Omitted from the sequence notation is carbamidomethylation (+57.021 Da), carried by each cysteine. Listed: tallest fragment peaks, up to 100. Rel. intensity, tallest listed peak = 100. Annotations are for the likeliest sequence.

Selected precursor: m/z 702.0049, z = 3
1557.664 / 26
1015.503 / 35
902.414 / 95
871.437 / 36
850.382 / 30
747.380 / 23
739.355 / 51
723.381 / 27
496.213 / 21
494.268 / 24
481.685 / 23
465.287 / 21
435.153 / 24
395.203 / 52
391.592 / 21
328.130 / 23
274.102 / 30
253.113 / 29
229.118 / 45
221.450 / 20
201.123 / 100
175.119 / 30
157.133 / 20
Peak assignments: 175.119 = y1 +R; 395.203 = y3 +YG; 494.268 = y4 +V; 739.355 = y6 +NM; 902.414 = y7 +Y; 1015.503 = y8 +L; 274.102 = b3 +ASD
Candidate sequences:
* ASDVWSLGCILYNMVYGR [0.90]
Formula: C94H142N24O27S2
Precursor error: +0.5 ppm
Intensity explained: 39%
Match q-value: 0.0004
Organism: Nematostella vectensis
Measured neutral mass: 2102.993 Da
Residues whose order the peaks leave open: A1-D3, V4-I10, N13-M14, Y16-G17

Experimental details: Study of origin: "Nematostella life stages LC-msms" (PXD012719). Sample species: Nematostella vectensis. The digestion used trypsin. What were the spectra measured on? Q Exactive. Where isotope peaks gave a fragment's charge, it was converted to its singly charged m/z.